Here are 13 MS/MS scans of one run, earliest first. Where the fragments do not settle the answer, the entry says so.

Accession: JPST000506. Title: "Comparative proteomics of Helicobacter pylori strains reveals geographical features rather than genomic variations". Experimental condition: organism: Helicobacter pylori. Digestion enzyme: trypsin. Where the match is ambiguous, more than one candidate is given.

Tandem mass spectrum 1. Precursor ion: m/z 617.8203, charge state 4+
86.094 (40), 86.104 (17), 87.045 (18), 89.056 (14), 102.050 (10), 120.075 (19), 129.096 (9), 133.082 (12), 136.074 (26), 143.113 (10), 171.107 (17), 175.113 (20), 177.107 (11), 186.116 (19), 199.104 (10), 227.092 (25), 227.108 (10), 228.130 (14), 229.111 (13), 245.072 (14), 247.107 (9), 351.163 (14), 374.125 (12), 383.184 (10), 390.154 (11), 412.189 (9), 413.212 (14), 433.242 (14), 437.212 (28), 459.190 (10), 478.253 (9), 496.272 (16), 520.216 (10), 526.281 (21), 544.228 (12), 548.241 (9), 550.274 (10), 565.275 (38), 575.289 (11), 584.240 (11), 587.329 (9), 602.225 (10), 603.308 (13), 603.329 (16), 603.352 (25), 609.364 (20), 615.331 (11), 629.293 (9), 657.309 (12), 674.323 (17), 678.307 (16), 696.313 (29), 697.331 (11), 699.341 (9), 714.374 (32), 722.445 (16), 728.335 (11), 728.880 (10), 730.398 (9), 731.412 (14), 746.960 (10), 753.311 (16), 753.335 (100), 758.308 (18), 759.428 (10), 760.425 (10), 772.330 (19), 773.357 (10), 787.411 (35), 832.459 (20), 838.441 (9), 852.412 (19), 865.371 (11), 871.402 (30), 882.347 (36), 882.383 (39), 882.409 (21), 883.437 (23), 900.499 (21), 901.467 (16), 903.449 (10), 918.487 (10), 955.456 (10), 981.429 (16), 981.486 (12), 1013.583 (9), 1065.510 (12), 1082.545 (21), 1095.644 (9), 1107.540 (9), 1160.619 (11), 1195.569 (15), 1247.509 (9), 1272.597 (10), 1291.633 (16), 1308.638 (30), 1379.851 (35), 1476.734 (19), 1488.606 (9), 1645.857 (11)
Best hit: AGYPGVELIIFPEYSTQGLNTAK
Match confidence: 0.90
PTMs: none | Error: -4.6 ppm | Cleavages seen: 10 of 22 | Organism: Helicobacter pylori | Observed mass: 2467.252 Da
Peak labels: 433.242 (y4), 603.352 (y6), 731.412 (y7), 832.459 (y8), 1082.545 (y10), 1308.638 (y12), 674.323 (b7), 787.411 (b8), 900.499 (b9), 1013.583 (b10), 1160.619 (b11), 714.374 (y7-NH3), 901.467 (y9-H2O), 1065.510 (y10-NH3), 1291.633 (y12-NH3), 609.364 (int. PGVELI), 86.094 (Imm-L/I), 136.074 (Imm-Y)

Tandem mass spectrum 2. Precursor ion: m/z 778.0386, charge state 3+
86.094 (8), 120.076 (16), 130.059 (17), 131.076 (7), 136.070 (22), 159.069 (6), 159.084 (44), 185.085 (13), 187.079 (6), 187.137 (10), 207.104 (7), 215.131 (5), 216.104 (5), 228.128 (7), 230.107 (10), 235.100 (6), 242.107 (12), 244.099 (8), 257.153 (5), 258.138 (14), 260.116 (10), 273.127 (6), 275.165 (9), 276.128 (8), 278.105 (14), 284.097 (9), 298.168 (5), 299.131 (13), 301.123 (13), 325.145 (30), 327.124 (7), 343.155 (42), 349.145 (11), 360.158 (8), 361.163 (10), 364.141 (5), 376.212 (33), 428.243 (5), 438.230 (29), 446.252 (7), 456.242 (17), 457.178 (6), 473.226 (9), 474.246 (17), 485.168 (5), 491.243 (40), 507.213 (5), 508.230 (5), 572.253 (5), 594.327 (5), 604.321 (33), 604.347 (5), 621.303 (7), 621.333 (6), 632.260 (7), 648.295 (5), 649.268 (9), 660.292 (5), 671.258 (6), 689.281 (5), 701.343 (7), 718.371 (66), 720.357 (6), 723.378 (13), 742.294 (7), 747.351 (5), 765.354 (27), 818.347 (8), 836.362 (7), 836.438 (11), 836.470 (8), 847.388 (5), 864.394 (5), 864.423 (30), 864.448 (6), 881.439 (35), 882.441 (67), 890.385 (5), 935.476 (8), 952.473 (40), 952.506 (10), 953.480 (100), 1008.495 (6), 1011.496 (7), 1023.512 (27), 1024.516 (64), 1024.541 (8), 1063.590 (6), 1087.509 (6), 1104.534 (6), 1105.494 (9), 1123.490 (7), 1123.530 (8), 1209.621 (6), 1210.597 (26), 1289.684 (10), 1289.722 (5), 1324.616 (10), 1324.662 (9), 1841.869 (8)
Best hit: SATTLFGSGWNWAAYNLDTQK as its M+1 isotope
Match confidence: 0.90
PTMs: none | Cleavages seen: 9 of 20 | Observed mass: 2331.094 Da (M+1 peak)
Peak labels: 376.212 (y3), 491.243 (y4), 604.321 (y5), 718.371 (y6), 881.439 (y7), 952.473 (y8), 1023.512 (y9), 621.333 (b6), 1008.495 (b10), 473.226 (y4-H2O), 701.343 (y6-NH3), 864.423 (y7-NH3), 847.388 (y15-NH3^2), 343.155 (b4-H2O), 456.242 (b5-H2O), 1105.494 (b11-NH3), 86.094 (Imm-L/I), 882.441 (y7 isotope), 953.480 (y8 isotope), 1024.516 (y9 isotope)

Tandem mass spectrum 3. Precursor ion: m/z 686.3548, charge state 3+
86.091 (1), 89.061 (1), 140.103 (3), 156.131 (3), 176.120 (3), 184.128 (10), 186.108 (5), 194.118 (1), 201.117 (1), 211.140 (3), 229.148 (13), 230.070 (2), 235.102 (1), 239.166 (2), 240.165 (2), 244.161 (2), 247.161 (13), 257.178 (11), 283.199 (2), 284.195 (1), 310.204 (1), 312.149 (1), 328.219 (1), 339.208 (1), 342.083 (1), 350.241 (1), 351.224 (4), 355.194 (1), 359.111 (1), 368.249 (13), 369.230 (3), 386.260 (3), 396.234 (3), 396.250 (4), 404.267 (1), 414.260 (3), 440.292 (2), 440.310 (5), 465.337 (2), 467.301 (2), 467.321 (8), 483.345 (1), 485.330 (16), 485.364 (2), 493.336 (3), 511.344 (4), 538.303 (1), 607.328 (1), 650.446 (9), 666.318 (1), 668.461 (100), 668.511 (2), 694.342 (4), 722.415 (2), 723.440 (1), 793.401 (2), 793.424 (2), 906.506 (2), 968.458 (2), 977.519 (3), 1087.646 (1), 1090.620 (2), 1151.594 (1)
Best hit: DNEAPIQAGALALVSFSEPK
Match confidence: 0.90
PTMs: none | Error: -2.5 ppm | Cleavages seen: 6 of 19 | Observed mass: 2056.043 Da
Peak labels: 244.161 (y2), 694.342 (y6), 793.401 (y7), 906.506 (y8), 977.519 (y9), 1090.620 (y10), 355.194 (y3-H2O)

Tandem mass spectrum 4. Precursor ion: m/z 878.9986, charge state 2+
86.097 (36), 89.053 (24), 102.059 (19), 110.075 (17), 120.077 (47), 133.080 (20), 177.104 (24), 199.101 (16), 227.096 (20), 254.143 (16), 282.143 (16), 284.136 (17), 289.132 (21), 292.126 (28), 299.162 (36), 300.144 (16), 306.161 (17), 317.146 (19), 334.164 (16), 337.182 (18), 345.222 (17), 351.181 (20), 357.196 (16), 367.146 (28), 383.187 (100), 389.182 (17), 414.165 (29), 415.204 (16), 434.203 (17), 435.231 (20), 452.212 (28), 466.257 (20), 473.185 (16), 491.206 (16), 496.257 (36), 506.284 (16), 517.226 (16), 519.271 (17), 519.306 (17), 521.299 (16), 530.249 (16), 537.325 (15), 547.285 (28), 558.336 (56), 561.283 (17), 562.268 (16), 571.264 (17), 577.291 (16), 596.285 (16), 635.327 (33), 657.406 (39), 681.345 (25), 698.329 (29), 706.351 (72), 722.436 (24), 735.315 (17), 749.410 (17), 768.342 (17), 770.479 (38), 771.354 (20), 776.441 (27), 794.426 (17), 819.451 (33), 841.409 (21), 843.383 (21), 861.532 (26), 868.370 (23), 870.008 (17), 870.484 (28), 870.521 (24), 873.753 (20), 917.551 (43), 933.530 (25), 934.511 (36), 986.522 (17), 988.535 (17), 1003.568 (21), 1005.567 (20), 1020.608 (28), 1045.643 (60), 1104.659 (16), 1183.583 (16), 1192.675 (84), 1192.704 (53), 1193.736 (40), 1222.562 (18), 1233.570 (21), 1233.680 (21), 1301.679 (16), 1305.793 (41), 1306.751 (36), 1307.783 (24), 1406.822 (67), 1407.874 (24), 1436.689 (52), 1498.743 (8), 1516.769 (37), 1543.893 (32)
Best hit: VNHTIFQFLVNVGIR
Match confidence: 0.99
PTMs: none | Error: +2.4 ppm | Cleavages seen: 9 of 14 | Observed mass: 1755.983 Da
Peak labels: 345.222 (y3), 558.336 (y5), 657.406 (y6), 770.479 (y7), 917.551 (y8), 1192.675 (y10), 1305.793 (y11), 1406.822 (y12), 1543.893 (y13), 351.181 (b3), 870.008 (parent-H2O^2), 870.484 (parent-NH3^2), 86.097 (Imm-L/I)

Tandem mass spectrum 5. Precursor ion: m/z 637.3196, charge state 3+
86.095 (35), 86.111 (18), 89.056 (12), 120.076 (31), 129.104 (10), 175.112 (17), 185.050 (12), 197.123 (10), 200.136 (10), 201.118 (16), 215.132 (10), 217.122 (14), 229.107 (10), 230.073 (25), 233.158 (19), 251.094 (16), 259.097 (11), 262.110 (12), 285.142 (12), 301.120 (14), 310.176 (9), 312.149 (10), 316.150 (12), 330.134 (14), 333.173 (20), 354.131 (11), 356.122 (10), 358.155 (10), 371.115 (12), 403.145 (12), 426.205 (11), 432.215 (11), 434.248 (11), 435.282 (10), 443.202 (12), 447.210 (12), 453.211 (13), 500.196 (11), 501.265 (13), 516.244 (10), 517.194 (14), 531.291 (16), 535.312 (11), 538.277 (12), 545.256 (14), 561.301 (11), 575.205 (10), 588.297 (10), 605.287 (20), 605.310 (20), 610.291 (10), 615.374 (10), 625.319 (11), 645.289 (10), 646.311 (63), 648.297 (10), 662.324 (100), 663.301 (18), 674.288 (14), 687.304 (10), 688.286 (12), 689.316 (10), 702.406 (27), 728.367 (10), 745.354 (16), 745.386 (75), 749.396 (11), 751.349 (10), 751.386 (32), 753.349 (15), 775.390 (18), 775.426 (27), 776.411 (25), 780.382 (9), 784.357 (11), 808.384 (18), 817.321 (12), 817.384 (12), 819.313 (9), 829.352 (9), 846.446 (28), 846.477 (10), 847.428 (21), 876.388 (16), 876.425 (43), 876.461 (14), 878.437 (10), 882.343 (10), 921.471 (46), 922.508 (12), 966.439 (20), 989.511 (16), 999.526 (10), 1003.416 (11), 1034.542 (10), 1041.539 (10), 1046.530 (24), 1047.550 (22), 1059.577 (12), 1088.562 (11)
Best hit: DSHLGQIIGIMVDNELR
Match confidence: 0.90
PTMs: none | Error: -18.7 ppm | Cleavages seen: 7 of 16 | Organism: Helicobacter pylori | Observed mass: 1908.937 Da
Peak labels: 531.291 (y4), 646.311 (y5), 745.386 (y6), 876.425 (y7), 989.511 (y8), 1046.530 (y9), 453.211 (b4), 921.471 (b9), 728.367 (y6-NH3), 846.446 (b8-H2O), 847.428 (b8-NH3), 86.095 (Imm-L/I)

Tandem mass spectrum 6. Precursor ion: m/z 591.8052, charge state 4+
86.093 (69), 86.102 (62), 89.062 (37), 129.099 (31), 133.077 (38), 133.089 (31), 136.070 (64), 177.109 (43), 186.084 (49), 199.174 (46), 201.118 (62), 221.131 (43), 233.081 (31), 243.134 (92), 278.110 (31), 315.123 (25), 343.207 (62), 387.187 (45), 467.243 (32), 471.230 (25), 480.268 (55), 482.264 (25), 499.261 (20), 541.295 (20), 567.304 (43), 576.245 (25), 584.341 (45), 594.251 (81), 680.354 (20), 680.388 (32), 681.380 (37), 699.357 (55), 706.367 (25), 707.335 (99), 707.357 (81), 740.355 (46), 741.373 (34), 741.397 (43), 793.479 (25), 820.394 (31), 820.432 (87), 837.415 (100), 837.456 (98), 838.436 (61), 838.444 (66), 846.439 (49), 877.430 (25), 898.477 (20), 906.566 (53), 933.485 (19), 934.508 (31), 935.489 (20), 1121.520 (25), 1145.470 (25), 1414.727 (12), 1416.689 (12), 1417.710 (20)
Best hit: DINKLDFSIANAEIIIEC(cam)TGK
Match confidence: 0.90
PTMs: carbamidomethylation on C18 | Error: -5.3 ppm | Cleavages seen: 8 of 20 | Organism: Helicobacter pylori | Observed mass: 2363.192 Da
Peak labels: 594.251 (y5), 707.335 (y6), 820.432 (y7), 567.304 (y10^2), 584.341 (b5), 699.357 (b6), 846.439 (b7), 933.485 (b8), 467.243 (b8^2), 576.245 (y5-H2O), 1414.727 (y13-NH3), 707.357 (b13-H2O^2)

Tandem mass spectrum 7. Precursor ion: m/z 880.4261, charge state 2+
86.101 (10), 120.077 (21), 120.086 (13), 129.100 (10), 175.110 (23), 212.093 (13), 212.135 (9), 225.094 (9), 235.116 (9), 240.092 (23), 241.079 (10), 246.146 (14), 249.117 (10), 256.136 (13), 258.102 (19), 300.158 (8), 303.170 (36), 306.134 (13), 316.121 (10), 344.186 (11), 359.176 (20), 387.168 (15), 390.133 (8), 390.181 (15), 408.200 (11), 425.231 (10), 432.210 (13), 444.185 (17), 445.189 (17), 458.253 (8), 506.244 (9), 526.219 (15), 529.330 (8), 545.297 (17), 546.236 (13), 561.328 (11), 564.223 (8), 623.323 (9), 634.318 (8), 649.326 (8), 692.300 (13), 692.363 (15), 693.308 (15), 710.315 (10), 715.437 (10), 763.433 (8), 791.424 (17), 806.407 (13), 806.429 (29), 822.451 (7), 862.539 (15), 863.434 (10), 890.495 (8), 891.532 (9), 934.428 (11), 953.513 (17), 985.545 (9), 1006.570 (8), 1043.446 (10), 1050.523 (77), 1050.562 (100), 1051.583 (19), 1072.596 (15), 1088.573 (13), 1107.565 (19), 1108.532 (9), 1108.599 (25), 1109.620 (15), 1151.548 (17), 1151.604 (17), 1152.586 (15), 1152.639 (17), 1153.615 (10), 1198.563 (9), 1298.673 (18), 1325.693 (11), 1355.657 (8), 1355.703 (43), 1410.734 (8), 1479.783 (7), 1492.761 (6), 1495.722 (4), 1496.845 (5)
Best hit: EQFGFTPFNFIEGAR
Match confidence: 0.99
PTMs: none | Error: +0.6 ppm | Cleavages seen: 8 of 14 | Organism: Helicobacter pylori | Observed mass: 1758.838 Da
Peak labels: 303.170 (y3), 432.210 (y4), 545.297 (y5), 692.363 (y6), 806.407 (y7), 1050.523 (y9), 1355.657 (y12), 258.102 (b2), 710.315 (b6), 240.092 (b2-H2O), 241.079 (b2-NH3), 387.168 (b3-H2O), 444.185 (b4-H2O), 692.300 (b6-H2O), 120.077 (Imm-F)

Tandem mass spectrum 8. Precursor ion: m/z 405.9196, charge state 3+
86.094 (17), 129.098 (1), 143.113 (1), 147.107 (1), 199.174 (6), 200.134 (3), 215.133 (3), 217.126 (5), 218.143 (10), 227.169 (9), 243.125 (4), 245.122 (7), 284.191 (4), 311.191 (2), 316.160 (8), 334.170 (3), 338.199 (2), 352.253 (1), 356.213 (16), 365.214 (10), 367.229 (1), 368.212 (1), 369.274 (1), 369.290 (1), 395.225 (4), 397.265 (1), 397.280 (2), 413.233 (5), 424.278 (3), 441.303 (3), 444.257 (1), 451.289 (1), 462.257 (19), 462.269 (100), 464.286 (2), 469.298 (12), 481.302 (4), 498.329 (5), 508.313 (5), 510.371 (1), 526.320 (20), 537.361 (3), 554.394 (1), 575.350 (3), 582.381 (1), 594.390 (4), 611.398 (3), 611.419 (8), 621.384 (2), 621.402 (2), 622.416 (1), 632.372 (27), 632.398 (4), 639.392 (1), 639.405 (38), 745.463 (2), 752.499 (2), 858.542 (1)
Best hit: IFPLALVSSLR
Match confidence: 0.85
PTMs: none | Error: -1.4 ppm | Cleavages seen: 3 of 10 | Observed mass: 1214.737 Da
Peak labels: 462.269 (y4), 745.463 (y7), 858.542 (y8), 444.257 (y4-H2O), 469.298 (y9-H2O^2), 397.280 (int. LALV), 86.094 (Imm-L/I)

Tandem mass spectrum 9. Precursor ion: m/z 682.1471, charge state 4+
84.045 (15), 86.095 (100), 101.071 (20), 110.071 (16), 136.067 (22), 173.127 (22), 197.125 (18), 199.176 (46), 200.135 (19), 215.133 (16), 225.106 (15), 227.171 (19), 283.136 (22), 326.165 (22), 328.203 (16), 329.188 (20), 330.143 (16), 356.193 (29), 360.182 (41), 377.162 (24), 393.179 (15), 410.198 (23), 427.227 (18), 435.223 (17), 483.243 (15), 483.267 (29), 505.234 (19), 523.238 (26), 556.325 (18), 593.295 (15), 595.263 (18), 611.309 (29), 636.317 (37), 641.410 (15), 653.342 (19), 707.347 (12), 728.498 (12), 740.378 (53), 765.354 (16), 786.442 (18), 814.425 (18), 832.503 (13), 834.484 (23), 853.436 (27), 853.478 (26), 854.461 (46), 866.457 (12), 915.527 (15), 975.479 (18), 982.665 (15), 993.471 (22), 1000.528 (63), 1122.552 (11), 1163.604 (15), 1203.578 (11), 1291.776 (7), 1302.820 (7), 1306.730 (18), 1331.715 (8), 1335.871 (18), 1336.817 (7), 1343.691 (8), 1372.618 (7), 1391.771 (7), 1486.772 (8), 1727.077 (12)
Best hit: ILQNIAKLKSLIINYFIEQHQAK
Match confidence: 0.90
PTMs: none | Error: -3.6 ppm | Cleavages seen: 7 of 22 | Observed mass: 2724.559 Da
Peak labels: 483.267 (y4), 740.378 (y6), 853.436 (y7), 427.227 (y7^2), 1000.528 (y8), 1163.604 (y9), 1306.730 (y22^2), 1335.871 (b12), 329.188 (y3-NH3), 1486.772 (y12-NH3), 356.193 (int. LQN), 84.045 (Imm-E-H2O), 86.095 (Imm-L/I), 101.071 (Imm-Q), 110.071 (Imm-H)

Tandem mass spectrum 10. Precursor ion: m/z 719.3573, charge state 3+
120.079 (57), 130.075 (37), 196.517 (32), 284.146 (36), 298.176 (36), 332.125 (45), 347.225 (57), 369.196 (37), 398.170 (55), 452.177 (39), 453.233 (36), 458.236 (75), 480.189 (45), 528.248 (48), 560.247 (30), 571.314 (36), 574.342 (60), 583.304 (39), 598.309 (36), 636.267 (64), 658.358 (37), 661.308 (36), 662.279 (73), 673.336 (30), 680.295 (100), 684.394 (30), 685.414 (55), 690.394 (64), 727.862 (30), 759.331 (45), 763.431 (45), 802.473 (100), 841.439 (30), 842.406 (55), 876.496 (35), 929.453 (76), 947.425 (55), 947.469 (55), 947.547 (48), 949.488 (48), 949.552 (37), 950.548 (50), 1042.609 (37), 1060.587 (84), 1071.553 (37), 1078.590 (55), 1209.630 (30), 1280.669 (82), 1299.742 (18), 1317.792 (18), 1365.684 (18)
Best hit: TM(ox)SSGVTPVAMEFLDNLSIK
Match confidence: 0.90
PTMs: oxidation on M2 | Error: -1.9 ppm | Cleavages seen: 6 of 19 | Observed mass: 2155.050 Da
Peak labels: 802.473 (y7), 949.552 (y8), 1078.590 (y9), 1209.630 (y10), 1280.669 (y11), 680.295 (b7), 947.469 (b10), 1060.587 (y9-H2O), 662.279 (b7-H2O), 759.331 (b8-H2O), 929.453 (b10-H2O), 120.079 (Imm-F)

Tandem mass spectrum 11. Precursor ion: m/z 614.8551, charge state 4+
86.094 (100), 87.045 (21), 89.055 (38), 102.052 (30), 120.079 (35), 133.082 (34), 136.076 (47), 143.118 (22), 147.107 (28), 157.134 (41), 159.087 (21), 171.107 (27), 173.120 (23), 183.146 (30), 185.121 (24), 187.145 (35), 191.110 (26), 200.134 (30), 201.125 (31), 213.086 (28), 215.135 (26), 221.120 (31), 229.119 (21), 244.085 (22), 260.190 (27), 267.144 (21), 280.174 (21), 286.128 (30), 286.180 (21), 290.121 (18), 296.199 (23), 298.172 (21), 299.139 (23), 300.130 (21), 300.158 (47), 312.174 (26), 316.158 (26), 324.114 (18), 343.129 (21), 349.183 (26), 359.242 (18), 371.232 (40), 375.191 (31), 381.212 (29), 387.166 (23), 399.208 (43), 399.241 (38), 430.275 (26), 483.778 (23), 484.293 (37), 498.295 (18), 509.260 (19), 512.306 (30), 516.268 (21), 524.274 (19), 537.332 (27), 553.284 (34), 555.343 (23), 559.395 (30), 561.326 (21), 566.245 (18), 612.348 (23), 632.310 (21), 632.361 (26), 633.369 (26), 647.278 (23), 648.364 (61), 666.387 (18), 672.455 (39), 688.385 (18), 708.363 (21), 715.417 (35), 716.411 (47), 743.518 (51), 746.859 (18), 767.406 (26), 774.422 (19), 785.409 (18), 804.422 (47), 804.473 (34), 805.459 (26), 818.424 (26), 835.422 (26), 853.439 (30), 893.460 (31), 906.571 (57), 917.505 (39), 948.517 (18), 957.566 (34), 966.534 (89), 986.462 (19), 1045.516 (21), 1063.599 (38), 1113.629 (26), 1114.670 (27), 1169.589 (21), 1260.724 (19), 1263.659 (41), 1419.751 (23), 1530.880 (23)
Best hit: KAHQSLSTIPLSSSLYAIISVLK
Match confidence: 0.45
Not ruled out: KAHQSLSTIPISSSLYAIISVLK (0.45)
Observed mass: 2455.391 Da
Peak labels, assuming the first: 559.395 (y5), 672.455 (y6), 743.518 (y7), 906.571 (y8), 853.439 (b8), 966.534 (b9), 483.778 (b9^2), 1063.599 (b10), 632.361 (b12^2), 948.517 (b9-H2O), 1419.751 (b14-H2O), 767.406 (b15-NH3^2), 86.094 (Imm-L/I), 136.076 (Imm-Y)

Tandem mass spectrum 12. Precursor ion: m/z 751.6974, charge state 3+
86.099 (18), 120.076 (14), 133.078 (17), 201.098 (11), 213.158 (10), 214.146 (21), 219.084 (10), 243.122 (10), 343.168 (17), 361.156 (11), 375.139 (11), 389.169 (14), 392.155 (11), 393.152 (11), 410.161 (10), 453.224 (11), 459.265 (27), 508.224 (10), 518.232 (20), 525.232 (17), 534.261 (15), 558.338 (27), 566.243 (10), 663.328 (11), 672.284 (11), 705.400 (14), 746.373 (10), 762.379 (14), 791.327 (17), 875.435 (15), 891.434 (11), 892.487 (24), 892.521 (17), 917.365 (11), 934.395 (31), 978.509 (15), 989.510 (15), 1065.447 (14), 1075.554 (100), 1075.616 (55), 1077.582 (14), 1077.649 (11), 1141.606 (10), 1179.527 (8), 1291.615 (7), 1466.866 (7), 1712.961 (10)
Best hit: QNNSVFEDMIPSWFVGVAGR
Match confidence: 0.90
PTMs: none | Error: +0.9 ppm | Cleavages seen: 7 of 19 | Observed mass: 2252.070 Da
Peak labels: 459.265 (y5), 558.338 (y6), 705.400 (y7), 978.509 (y9), 1075.554 (y10), 934.395 (b8), 1065.447 (b9), 525.232 (b5-H2O), 917.365 (b8-NH3), 86.099 (Imm-L/I)

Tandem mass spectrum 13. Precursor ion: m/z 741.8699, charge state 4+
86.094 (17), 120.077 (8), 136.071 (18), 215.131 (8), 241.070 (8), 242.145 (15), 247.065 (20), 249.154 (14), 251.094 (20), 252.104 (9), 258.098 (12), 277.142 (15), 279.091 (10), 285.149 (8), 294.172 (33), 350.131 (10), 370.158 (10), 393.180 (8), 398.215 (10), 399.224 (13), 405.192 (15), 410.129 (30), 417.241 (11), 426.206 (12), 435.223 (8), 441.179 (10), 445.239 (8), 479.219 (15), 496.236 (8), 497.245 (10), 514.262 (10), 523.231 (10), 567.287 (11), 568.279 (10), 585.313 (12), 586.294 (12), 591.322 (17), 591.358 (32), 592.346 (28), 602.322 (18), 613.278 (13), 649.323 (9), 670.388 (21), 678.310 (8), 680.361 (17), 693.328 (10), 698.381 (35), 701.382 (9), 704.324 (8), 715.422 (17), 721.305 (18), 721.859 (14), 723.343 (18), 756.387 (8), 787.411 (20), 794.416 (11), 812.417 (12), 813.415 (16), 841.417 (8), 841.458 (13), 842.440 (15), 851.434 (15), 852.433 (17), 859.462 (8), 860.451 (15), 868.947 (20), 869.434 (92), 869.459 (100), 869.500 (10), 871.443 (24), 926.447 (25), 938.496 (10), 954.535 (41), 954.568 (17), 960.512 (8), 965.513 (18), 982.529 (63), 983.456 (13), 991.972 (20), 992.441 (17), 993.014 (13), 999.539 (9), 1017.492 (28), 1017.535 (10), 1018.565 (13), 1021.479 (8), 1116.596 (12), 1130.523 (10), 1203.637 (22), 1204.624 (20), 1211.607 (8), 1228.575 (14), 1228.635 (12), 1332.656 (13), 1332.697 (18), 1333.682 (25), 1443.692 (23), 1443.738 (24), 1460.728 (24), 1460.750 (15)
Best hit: ELRDALNGIMDYLQESVGTHMPSIFK
Match confidence: 0.99
PTMs: none | Error: -0.5 ppm | Cleavages seen: 17 of 25 | Observed mass: 2963.450 Da
Peak labels: 591.358 (y5), 859.462 (y7), 960.512 (y8), 1017.535 (y9), 1116.596 (y10), 1203.637 (y11), 602.322 (y11^2), 1332.656 (y12), 1460.728 (y13), 787.411 (y14^2), 868.947 (y15^2), 926.447 (y16^2), 991.972 (y17^2), 514.262 (b4), 585.313 (b5), 698.381 (b6), 812.417 (b7), 869.459 (b8), 435.223 (b8^2), 982.529 (b9), 1228.575 (b11), 841.458 (y7-H2O), 842.440 (y7-NH3), 1443.692 (y13-NH3), 721.859 (y13-H2O^2), 983.456 (y17-NH3^2), 497.245 (b4-NH3), 567.287 (b5-H2O), 568.279 (b5-NH3), 680.361 (b6-H2O), 794.416 (b7-H2O), 851.434 (b8-H2O), 852.433 (b8-NH3), 965.513 (b9-NH3), 670.388 (a6), 370.158 (int. THM), 86.094 (Imm-L/I)